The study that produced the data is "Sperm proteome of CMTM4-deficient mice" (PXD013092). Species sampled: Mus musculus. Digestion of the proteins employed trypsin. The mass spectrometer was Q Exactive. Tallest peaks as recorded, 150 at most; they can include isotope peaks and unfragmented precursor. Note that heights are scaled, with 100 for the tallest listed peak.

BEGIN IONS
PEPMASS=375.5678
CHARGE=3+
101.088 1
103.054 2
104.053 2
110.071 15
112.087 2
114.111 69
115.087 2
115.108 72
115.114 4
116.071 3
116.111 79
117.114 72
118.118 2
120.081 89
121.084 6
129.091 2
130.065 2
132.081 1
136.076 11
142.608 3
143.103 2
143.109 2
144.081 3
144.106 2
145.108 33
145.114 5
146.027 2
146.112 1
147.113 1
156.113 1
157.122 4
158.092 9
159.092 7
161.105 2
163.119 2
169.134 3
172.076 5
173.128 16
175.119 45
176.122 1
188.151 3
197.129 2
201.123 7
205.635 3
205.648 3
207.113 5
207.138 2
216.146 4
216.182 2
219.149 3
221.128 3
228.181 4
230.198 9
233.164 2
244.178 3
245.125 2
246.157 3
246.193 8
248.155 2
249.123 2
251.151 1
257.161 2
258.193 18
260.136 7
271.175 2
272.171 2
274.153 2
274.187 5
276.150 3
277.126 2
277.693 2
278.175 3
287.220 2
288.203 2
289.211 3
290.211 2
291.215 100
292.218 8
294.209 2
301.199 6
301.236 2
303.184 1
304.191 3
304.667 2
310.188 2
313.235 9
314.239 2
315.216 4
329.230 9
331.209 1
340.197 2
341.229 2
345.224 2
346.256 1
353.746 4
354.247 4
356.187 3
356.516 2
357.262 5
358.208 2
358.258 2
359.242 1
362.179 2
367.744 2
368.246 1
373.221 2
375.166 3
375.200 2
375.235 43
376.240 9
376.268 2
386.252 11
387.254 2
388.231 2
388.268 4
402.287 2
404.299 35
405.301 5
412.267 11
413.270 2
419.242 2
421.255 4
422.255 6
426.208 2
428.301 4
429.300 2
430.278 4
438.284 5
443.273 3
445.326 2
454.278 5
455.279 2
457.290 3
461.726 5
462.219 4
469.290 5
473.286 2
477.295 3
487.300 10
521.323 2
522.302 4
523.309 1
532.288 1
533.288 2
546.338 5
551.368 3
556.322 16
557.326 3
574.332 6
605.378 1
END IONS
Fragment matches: 114.11 is reporter, 115.11 is reporter, 115.11 is reporter, 116.11 is reporter, 117.11 is reporter, 118.12 is reporter M+1, 120.08 is imm F, 121.08 is imm F M+1, 145.11 is cleaved tag, 146.11 is cleaved tag M+1, 230.20 is a1, 258.19 is b1, 274.19 is y1-NH3, 291.22 is y1, 292.22 is y1 M+1, 301.24 is a2, 329.23 is b2, 402.29 is a3, 404.30 is y2, 405.30 is y2 M+1, 412.27 is b3-H2O, 413.27 is b3-H2O M+1, 430.28 is b3, 469.29 is b4-H2O, 487.30 is b4, 546.34 is a5, 551.37 is y3, 556.32 is b5-H2O, 557.33 is b5-H2O M+1, 574.33 is b5
Putative peptide: [+144.1021]-IATGSFLK[+144.1021], probability 0.99
Backbone bonds with an ion: 7 of 7
Protein: Bifunctional phosphoribosylaminoimidazole carboxylase/phosphoribosylaminoimidazole succinocarboxamide synthetase (Paics, Q9DCL9)
Residues: 103-110
Measured neutral mass: 1123.682 Da
Order not fixed by the main ion series: none